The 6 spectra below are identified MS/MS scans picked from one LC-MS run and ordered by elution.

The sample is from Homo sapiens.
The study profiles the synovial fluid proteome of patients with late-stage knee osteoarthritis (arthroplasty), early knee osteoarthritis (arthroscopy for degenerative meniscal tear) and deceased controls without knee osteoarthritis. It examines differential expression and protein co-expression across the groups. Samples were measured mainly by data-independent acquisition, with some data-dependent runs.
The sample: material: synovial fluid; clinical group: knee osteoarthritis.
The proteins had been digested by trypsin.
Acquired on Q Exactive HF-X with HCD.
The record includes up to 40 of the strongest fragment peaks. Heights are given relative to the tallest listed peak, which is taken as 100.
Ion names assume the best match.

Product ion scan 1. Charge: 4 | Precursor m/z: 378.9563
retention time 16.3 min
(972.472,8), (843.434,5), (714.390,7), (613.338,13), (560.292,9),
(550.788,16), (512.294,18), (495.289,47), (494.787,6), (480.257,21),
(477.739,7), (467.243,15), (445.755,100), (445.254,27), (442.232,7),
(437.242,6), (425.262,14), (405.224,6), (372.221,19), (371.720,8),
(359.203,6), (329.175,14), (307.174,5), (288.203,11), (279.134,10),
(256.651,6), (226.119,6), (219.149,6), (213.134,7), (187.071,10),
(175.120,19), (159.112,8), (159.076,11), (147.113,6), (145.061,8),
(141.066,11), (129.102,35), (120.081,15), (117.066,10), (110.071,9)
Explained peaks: 110.071 -> immonium H | 175.120 -> y1 | 213.134 -> y3^2+ | 256.651 -> y4^2+ | 288.203 -> y2 | 307.174 -> y5^2+ | 405.224 -> y10^3+ | 425.262 -> y3 | 467.243 -> y12^3+ | 477.739 -> y8-H2O^2+ | 512.294 -> y4 | 550.788 -> y9^2+ | 613.338 -> y5 | 714.390 -> y6 | 843.434 -> y7 | 972.472 -> y8
Assignment: IGEIKEETTSHLR 0.99
Chemical formula: C64H109N19O23
Calculated monoisotopic mass: 1511.7944 Da
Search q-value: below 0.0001
Residues whose order the peaks leave open: G2-E3

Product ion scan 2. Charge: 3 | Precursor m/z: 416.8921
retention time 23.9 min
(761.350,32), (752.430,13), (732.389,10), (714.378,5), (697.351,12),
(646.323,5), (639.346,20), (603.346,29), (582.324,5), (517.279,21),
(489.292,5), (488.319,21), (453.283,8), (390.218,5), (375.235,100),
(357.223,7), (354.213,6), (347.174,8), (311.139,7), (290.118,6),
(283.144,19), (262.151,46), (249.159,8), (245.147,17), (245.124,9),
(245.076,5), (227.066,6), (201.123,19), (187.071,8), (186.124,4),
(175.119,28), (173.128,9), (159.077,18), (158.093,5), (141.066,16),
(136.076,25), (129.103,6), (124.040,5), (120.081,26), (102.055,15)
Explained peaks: 102.055 -> immonium E | 158.093 -> y1-NH3 | 173.128 -> internal IS-CO | 175.119 -> y1 | 201.123 -> internal IS | 227.066 -> internal ED-H2O | 245.076 -> internal ED | 245.124 -> y2-NH3 | 262.151 -> y2 | 290.118 -> internal AM[+15.9949]A | 347.174 -> b3 | 354.213 -> b4-CH4SO | 357.223 -> y3-H2O | 375.235 -> y3 | 453.283 -> b5-CH4SO | 488.319 -> y4 | 517.279 -> b5 | 582.324 -> b6-CH4SO | 603.346 -> y5 | 646.323 -> b6 | 697.351 -> b7-CH4SO | 714.378 -> y6-H2O | 732.389 -> y6 | 761.350 -> b7
Assignment: KAM[+15.9949]AVEDIISR 0.99
Chemical formula: C52H93N15O18S
Calculated monoisotopic mass: 1247.6544 Da
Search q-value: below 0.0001
Species: Homo sapiens
Residues whose order the peaks leave open: K1-M3, A4-V5

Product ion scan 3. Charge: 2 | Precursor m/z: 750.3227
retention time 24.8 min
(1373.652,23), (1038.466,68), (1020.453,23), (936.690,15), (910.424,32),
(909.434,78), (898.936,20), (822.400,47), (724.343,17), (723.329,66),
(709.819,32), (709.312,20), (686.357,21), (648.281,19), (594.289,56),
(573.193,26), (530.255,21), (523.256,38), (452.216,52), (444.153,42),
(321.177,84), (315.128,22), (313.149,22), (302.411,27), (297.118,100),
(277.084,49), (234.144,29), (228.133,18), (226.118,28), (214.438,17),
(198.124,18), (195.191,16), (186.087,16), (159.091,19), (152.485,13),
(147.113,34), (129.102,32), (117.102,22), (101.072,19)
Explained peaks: 101.072 -> immonium Q | 129.102 -> y1-H2O | 147.113 -> y1 | 186.087 -> internal GQ | 234.144 -> y2 | 277.084 -> internal M[+15.9949]E | 297.118 -> b3-H2O | 315.128 -> b3 | 321.177 -> y3 | 444.153 -> b4-H2O | 452.216 -> y4 | 523.256 -> y5 | 573.193 -> b5-H2O | 594.289 -> y6 | 648.281 -> y12-H2O^2+ | 723.329 -> y7 | 822.400 -> y8 | 909.434 -> y9 | 1020.453 -> y10-H2O | 1038.466 -> y10
Assignment: EGQM[+15.9949]ESVEAAMSSK 0.99
Chemical formula: C58H98N16O26S2
Calculated monoisotopic mass: 1498.6280 Da
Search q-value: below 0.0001
Species: Homo sapiens
Residues whose order the peaks leave open: E1-Q3

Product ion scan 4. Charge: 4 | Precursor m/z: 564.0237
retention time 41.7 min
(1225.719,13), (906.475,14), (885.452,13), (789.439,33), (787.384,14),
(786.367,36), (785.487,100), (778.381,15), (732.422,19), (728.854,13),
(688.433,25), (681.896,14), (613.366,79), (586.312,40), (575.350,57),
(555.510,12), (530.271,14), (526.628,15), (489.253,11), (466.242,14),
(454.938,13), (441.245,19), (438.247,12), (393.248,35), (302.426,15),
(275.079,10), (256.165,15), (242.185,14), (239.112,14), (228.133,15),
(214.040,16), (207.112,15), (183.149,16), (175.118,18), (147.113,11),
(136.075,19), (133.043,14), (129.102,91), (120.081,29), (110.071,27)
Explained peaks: 110.071 -> immonium H | 120.081 -> immonium F | 133.043 -> immonium C(cam) | 136.075 -> immonium Y | 175.118 -> y1 | 489.253 -> y3 | 530.271 -> b4 | 586.312 -> y4
Assignment: KYTHLSC[+57.0215]DKVFC[+57.0215]QPWQR 0.90
Chemical formula: C100H149N29O27S2
Calculated monoisotopic mass: 2252.0619 Da
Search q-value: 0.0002
Species: Homo sapiens
Residues whose order the peaks leave open: K1-H4, L5-Q13, W15-Q16

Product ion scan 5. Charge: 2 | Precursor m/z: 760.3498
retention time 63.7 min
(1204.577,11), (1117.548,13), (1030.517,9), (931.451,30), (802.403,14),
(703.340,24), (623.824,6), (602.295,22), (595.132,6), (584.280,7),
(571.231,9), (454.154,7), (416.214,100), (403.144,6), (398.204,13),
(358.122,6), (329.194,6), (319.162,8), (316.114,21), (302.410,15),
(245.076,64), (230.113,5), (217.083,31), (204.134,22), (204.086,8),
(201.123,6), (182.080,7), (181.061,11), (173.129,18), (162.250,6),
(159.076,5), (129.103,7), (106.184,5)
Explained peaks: 129.103 -> y1-H2O | 159.076 -> internal AS | 173.129 -> internal VT-CO | 201.123 -> internal VT | 204.134 -> y2 | 217.083 -> a2 | 245.076 -> b2 | 316.114 -> b3 | 319.162 -> y3 | 398.204 -> y4-H2O | 403.144 -> b4 | 416.214 -> y4 | 571.231 -> b6-H2O | 584.280 -> y5-H2O | 602.295 -> y5 | 703.340 -> y6 | 802.403 -> y7 | 931.451 -> y8 | 1030.517 -> y9 | 1117.548 -> y10 | 1204.577 -> y11
Assignment: DEASSVEVTWPDGK 0.99
Chemical formula: C65H98N16O26
Calculated monoisotopic mass: 1518.6838 Da
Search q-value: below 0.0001
Species: Homo sapiens
Residues whose order the peaks leave open: D1-E2, G13-K14

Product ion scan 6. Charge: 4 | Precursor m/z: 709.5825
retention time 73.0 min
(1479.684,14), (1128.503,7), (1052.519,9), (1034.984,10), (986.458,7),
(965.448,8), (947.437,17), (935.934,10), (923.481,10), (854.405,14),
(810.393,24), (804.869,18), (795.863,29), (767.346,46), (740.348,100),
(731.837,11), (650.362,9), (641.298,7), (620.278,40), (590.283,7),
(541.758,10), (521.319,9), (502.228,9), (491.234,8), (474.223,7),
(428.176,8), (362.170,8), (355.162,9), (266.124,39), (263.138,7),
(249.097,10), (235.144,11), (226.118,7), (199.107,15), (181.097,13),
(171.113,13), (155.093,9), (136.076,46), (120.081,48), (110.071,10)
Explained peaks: 110.071 -> immonium H | 120.081 -> immonium F | 136.076 -> immonium Y | 171.113 -> internal PT-CO | 181.097 -> internal PT-H2O | 199.107 -> internal PT | 226.118 -> internal QP | 235.144 -> internal YV-CO | 249.097 -> b2-NH3 | 263.138 -> internal YV | 266.124 -> b2 | 355.162 -> internal PQE | 362.170 -> internal PTY | 428.176 -> internal PTND | 474.223 -> b8-H2O^2+ | 491.234 -> b4 | 502.228 -> internal PQEF | 521.319 -> y4 | 590.283 -> internal PTYVE | 620.278 -> b5 | 641.298 -> y10^2+ | 650.362 -> y5 | 731.837 -> y12-NH3^2+ | 740.348 -> y12^2+ | 767.346 -> b6 | 795.863 -> y13-H2O^2+ | 804.869 -> y13^2+ | 810.393 -> y6 | 854.405 -> y14^2+ | 923.481 -> y7 | 935.934 -> y15^2+ | 947.437 -> b8-H2O | 965.448 -> b8 | 986.458 -> y16^2+ | 1034.984 -> y17^2+ | 1052.519 -> y8 | 1128.503 -> b9 | 1479.684 -> y12
Assignment: HQPQEFPTYVEPTNDEIC[+57.0215]EAFRK 0.99
Chemical formula: C125H183N33O41S
Calculated monoisotopic mass: 2834.2970 Da
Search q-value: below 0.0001
Residues whose order the peaks leave open: H1-Q2, P3-Q4, P12-T13, N14-D15, A20-K23